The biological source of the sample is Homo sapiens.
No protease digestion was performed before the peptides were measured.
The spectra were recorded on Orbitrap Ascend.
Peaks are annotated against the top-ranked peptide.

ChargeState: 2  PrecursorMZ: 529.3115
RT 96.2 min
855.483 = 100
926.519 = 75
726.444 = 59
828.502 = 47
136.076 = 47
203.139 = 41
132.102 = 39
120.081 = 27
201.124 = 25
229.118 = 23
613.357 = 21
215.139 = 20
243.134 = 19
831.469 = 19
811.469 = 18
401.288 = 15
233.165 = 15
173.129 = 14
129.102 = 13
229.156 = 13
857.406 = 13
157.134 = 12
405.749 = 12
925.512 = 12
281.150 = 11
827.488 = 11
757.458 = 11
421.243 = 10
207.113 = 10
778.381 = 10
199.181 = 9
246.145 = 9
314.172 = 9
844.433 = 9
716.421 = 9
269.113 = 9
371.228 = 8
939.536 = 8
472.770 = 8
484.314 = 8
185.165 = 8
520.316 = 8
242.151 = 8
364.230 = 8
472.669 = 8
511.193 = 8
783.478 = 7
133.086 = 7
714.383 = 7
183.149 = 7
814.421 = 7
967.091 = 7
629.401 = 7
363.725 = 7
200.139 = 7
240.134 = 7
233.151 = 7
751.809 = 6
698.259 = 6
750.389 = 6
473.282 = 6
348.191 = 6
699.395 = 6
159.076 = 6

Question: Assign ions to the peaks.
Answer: 132.102 (y1); 203.139 (y2); 371.228 (b3); 484.314 (b4); 613.357 (b5); 726.444 (b6); 363.725 (b6^2); 855.483 (b7); 926.519 (b8); 314.172 (y3-H2O); 240.134 (b2-H2O); 827.488 (a7)

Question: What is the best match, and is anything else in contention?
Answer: KELLELEAL (prob. 99%)

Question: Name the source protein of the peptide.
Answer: Major vault protein (MVP, Q14764), residues 704 to 712.

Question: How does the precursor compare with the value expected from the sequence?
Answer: Calculated m/z: 529.3106; error: +1.7 ppm.

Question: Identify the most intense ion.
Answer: That's b7 at m/z 855.483, in other words the first 7 residues (KELLELE), charge 1+.